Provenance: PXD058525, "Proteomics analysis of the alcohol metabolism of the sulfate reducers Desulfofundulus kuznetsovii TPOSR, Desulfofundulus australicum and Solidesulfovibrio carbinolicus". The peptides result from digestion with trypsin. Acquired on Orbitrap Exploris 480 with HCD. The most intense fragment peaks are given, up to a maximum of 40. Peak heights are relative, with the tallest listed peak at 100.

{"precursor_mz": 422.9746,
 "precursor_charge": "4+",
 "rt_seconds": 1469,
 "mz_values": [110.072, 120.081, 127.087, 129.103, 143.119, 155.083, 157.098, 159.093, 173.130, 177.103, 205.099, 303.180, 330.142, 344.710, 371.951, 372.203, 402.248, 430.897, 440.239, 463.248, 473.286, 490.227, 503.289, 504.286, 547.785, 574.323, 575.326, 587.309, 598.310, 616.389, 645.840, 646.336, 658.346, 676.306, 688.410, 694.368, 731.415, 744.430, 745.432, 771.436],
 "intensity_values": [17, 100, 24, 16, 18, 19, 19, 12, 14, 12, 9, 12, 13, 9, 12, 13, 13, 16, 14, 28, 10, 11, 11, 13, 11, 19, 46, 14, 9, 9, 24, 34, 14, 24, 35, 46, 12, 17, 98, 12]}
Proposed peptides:
#1 FGPPPVGHELAFHAGR	0.99
Cleavages seen: 9 of 15
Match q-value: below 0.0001
Residues the ladder does not order: F1-G2, P5-V6, G7-E9, A14-R16
Marked peaks: y3 at 303.180, y4 at 440.239, y5 at 587.309, y6 at 658.346, y7 at 771.436, y10(2+) at 547.785, y12(2+) at 645.840, y12(3+) at 430.897, y13(2+) at 694.368, y13(3+) at 463.248, y14(4+) at 371.951, b2 at 205.099, a2 at 177.103, imm(H) at 110.072, imm(F) at 120.081, y14(4+) 13C at 372.203, y12(2+) 13C at 646.336